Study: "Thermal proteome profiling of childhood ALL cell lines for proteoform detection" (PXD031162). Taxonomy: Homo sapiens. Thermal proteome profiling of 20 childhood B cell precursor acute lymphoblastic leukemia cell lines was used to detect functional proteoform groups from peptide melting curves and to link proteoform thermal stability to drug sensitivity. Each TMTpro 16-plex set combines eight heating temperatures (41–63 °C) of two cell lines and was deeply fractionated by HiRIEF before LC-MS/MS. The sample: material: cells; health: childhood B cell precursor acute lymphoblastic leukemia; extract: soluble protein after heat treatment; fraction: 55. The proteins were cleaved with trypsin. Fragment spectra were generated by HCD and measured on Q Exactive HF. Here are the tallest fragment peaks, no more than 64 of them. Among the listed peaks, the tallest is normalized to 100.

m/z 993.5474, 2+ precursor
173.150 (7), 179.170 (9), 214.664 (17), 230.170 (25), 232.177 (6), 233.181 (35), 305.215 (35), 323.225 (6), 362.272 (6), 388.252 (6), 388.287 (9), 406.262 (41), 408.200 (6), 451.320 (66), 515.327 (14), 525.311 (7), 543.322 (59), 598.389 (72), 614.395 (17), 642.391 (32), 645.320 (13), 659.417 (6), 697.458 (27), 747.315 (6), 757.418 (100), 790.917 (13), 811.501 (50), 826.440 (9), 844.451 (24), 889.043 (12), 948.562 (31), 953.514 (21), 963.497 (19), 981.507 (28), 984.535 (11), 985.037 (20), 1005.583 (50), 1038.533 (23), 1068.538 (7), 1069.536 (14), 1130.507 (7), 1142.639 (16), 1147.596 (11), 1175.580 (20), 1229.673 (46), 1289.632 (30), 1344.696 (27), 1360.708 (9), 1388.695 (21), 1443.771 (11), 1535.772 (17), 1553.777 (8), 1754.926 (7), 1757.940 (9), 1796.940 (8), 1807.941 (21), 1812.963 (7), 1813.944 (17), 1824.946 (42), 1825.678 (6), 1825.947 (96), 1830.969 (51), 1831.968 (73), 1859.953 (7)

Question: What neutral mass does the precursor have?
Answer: Multiplying (m/z − 1.00728) by 2 gives a neutral mass of 1985.080 Da.

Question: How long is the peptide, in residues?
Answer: 12 amino acid residues.

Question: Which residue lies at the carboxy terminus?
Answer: K (lysine).

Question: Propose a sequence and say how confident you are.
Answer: [TMTpro]-THVDSHGHNVFK[TMTpro]
How sure: very strong, 99%

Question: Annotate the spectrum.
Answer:
  305.215 tag ion
  406.262 b1
  408.200 int GHNV
  451.320 y1
  515.327 a2
  525.311 b2-H2O
  543.322 b2
  598.389 y2
  614.395 a3
  642.391 b3
  645.320 b9++
  697.458 y3
  757.418 b4
  790.917 y11++
  811.501 y4
  826.440 b5-H2O
  844.451 b5
  948.562 y5
  953.514 a6
  963.497 b6-H2O
  981.507 b6
  984.535 p-H2O++
  985.037 p-NH3++
  1005.583 y6
  1038.533 b7
  1142.639 y7
  1147.596 a8
  1175.580 b8
  1229.673 y8
  1289.632 b9
  1344.696 y9
  1360.708 a10
  1388.695 b10
  1443.771 y10
  1535.772 b11

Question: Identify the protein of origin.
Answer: DNA replication licensing factor MCM2 (MCM2, P49736), residues 205 to 216.